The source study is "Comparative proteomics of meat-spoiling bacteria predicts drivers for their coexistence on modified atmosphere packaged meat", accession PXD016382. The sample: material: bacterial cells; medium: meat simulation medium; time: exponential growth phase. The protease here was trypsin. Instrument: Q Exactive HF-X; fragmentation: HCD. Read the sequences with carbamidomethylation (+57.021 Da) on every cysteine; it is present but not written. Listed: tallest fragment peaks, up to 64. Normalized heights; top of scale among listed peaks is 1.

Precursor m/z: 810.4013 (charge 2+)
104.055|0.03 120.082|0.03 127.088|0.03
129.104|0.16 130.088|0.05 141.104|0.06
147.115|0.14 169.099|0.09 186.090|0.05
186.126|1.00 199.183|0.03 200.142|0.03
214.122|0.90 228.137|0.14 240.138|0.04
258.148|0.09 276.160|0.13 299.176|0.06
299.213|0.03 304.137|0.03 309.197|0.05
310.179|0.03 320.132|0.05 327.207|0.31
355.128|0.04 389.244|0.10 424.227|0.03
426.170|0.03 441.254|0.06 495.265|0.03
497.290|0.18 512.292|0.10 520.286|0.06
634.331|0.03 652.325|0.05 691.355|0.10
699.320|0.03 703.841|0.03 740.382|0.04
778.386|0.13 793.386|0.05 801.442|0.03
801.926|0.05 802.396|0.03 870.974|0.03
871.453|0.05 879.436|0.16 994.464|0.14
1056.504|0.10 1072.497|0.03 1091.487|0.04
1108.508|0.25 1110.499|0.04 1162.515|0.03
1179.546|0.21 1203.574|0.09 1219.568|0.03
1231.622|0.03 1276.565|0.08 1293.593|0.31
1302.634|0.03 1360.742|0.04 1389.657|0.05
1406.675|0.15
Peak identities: 104.055 (Imm-M); 129.104 (y1-H2O+); 130.088 (y1-NH3+); 147.115 (y1+); 186.090 (NA internal); 186.126 (a2+); 200.142 (LN-CO internal); 214.122 (b2+); 228.137 (LN internal); 258.148 (y2-H2O+); 276.160 (y2+); 299.176 (LNA internal); 299.213 (a3+); 309.197 (b3-H2O+); 310.179 (b3-NH3+); 327.207 (b3+); 389.244 (y3+); 424.227 (b4-NH3+); 441.254 (b4+); 495.265 (b5-NH3+); 512.292 (b5+); 520.286 (y4+); 634.331 (y5+); 691.355 (y6+); 703.841 (y13++); 778.386 (y7+); 879.436 (y8+); 994.464 (y9+); 1091.487 (y10-NH3+); 1108.508 (y10+); 1162.515 (y11-NH3+); 1179.546 (y11+); 1276.565 (y12-NH3+); 1293.593 (y12+); 1389.657 (y13-NH3+); 1406.675 (y13+)
Best candidate: NVLNANDTSGNMLEK
ID confidence: 0.99
Alternative assignments: none
Modified residues: none
Molecular formula: C65H110N20O26S
Theoretical neutral mass: 1618.7621 Da
Mass error: +16.0 ppm
Share of listed intensity explained: 80%
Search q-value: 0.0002
Source protein: Type III restriction-modification system DNA endonuclease res (hsdR, A0A1Z5AXF8)
Protein positions: 271-285
Taxon: Carnobacterium maltaromaticum
Measured neutral mass: 1618.788 Da
Another precursor seems to contribute: TAM(ox)VFGQMNEPPGAR/2 at m/z 811.39, with 320.132 (b3+); 497.290 (y5+); 740.382 (y7+); 1056.504 (y10+); 1203.574 (y11+); 1302.634 (y12+)